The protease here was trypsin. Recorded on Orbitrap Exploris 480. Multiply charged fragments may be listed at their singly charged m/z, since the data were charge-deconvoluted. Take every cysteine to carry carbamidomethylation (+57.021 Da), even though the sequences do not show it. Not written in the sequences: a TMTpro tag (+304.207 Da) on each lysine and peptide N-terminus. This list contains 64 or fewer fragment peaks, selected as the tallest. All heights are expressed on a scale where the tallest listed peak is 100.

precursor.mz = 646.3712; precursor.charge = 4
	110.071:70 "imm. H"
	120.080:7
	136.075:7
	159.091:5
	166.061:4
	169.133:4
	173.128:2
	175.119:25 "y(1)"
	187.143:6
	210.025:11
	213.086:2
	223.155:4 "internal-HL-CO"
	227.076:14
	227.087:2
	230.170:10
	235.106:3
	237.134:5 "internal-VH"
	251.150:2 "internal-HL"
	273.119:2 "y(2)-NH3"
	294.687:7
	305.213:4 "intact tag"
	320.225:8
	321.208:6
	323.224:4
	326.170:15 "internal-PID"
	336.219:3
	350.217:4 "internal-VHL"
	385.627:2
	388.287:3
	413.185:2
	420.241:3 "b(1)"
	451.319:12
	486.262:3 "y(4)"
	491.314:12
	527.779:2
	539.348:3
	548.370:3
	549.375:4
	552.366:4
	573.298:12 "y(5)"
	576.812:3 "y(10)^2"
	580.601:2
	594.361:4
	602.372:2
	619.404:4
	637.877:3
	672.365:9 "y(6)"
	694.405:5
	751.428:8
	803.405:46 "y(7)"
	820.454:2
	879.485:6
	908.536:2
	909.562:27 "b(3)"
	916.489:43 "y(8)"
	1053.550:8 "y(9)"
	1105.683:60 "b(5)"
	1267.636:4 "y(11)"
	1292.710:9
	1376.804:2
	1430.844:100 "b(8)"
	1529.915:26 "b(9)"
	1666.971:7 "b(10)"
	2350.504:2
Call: DGKPVPIDVHLMVSPVDR (very strong, 99%)
Modifications: only the fixed ones | Calculated monoisotopic mass: 2581.4547 Da | Bonds covered: 12 of 17 | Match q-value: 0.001 | Stretches of unproven order: G2-K3, P4-V5, P6-I7, P15-D17